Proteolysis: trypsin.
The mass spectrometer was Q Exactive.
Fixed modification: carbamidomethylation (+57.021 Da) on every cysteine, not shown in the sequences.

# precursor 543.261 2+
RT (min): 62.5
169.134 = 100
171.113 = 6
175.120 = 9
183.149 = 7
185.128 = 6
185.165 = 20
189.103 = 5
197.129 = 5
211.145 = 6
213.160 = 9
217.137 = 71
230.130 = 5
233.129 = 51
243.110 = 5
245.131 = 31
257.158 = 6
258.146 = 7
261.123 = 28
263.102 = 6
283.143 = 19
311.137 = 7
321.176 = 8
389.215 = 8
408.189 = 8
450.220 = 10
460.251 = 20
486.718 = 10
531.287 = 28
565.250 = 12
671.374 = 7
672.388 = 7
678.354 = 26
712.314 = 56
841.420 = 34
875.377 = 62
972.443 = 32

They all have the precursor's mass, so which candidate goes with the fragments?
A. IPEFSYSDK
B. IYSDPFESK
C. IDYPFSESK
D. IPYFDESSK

Answer: D
The number of matched b and y ions is 4 for A, 2 for B, 3 for C and 8 for D.

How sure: very strong, 99%
Peak identities:
- 321.176: y3
- 450.220: y4
- 565.250: y5
- 712.314: y6
- 875.377: y7
- 972.443: y8
- 486.718: y8^2
- 211.145: b2
- 183.149: a2
- 408.189: internal-PYF